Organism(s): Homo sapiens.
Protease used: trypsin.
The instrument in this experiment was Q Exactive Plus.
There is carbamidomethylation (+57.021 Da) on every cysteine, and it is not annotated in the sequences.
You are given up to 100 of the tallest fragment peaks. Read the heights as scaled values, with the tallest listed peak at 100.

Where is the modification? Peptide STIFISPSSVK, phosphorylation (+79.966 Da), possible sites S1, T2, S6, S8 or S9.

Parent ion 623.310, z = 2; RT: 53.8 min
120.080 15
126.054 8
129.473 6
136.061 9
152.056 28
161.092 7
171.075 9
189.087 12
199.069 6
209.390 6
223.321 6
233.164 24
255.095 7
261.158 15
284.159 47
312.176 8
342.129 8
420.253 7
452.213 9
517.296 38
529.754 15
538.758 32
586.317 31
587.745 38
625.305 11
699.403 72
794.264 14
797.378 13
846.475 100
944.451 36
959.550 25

Checked against y4+ at 420.253 and y5+ at 517.296: S6 fits, no fit for S8. Looking at y4+ at 420.253 and y5+ at 517.296, the match is with S6, not with S9. The evidence from b2+ at 189.087, y7+ at 797.378 and y8+ at 944.451 fits S6 and not T2. The site of modification is S6; the peptide is STIFIS(ph)PSSVK.

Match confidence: confident
Identified fragments:
  420.253 y4+
  517.296 y5+
  797.378 y7+
  944.451 y8+
  189.087 b2+
  586.317 y6-H3PO4+
  699.403 y7-H3PO4+
  846.475 y8-H3PO4+
  959.550 y9-H3PO4+
  171.075 b2-H2O+
  284.159 b3-H2O+
  161.092 a2+
  233.164 IF-CO internal
  261.158 IF internal
  120.080 immonium F